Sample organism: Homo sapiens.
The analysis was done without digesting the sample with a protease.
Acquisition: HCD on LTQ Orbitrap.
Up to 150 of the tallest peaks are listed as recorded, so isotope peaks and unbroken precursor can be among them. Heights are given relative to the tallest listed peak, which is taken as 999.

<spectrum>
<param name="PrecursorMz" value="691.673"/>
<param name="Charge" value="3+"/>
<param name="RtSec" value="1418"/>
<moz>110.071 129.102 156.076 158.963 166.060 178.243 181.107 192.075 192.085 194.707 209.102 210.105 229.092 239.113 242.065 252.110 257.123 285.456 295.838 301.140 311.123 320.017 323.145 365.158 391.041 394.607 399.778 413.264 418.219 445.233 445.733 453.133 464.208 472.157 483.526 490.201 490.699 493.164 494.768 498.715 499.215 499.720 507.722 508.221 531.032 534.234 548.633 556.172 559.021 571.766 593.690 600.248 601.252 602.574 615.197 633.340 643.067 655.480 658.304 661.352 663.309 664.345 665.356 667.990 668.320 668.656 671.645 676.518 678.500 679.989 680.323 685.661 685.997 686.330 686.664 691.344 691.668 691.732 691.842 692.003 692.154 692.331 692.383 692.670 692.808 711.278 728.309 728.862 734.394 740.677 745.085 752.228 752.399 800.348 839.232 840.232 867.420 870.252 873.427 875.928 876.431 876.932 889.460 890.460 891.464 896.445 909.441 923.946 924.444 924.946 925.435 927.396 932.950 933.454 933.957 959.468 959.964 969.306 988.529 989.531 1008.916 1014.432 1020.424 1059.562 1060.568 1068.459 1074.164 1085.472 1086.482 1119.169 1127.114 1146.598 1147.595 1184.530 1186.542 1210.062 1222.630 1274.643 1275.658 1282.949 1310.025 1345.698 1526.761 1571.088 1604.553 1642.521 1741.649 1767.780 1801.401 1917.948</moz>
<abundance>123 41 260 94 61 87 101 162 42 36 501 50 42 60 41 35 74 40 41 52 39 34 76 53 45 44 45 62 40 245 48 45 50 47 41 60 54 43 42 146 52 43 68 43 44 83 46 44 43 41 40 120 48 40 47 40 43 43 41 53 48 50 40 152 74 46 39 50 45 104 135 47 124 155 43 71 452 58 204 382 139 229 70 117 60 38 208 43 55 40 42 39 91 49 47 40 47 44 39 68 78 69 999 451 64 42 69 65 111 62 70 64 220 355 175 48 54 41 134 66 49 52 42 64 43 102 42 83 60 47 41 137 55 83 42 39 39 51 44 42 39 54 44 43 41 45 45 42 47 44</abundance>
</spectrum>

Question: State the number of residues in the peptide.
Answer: The peptide is 18 residues long.

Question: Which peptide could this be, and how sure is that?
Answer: AHNNYQAQSAVPLRHETH [high]

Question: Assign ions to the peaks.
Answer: 889.46 (y_7), 209.10 (b_2), 691.67 (p^3), 890.46 (y_7 iso1), 692.00 (p^3 iso1), 933.45 (y_16^2 iso1), 156.08 (y_1), 445.23 (y_7^2), 692.33 (p^3 iso2), 932.95 (y_16^2), 728.31 (b_6), 933.96 (y_16^2 iso2), 686.33 (p-NH3^3 iso1), 667.99 (y_17^3), 498.72 (b_9-H2O^2), 1146.60 (y_10), 988.53 (y_8), 686.00 (p-NH3^3), 110.07 (immonium H), 600.25 (b_5), 692.67 (p^3 iso3), 924.44 (y_16-NH3^2), 181.11 (a_2), 534.23 (b_10-H2O^2), 1085.47 (b_10), 1184.53 (b_11), 876.43 (y_15^2 iso1), 323.15 (b_3), 257.12 (y_2), 668.32 (y_17^3 iso1), 925.44 (y_16-NH3^2 iso2), 876.93 (y_15^2 iso2), 875.93 (y_15^2), 507.72 (b_9^2), 989.53 (y_8 iso1), 923.95 (y_16-H2O^2), 891.46 (y_7 iso2), 927.40 (b_8), 1059.56 (y_9), 924.95 (y_16-NH3^2 iso1), 239.11 (y_2-H2O), 1086.48 (b_10 iso1), 734.39 (int PLRHET), 1147.60 (y_10 iso1), 959.96 (b_17^2 iso1), 1345.70 (y_12), 499.22 (b_9-H2O^2 iso1), 1014.43 (b_9), 1274.64 (y_11), 464.21 (b_8^2), 664.35 (y_12-H2O^2), 210.11 (b_2 iso1), 445.73 (y_7^2 iso1), 601.25 (b_5 iso1), 959.47 (b_17^2), 867.42 (y_15-NH3^2), 685.66 (p-H2O^3), 668.66 (y_17^3 iso2), 1275.66 (y_11 iso1), 1060.57 (y_9 iso1), 728.86 (y_13-NH3^2), 499.72 (b_9-H2O^2 iso2), 508.22 (b_9^2 iso1), 686.66 (p-NH3^3 iso2), 494.77 (y_8^2), 229.09 (int NN), 633.34 (int PLRHE), 711.28 (b_6-NH3), 252.11 (int HN)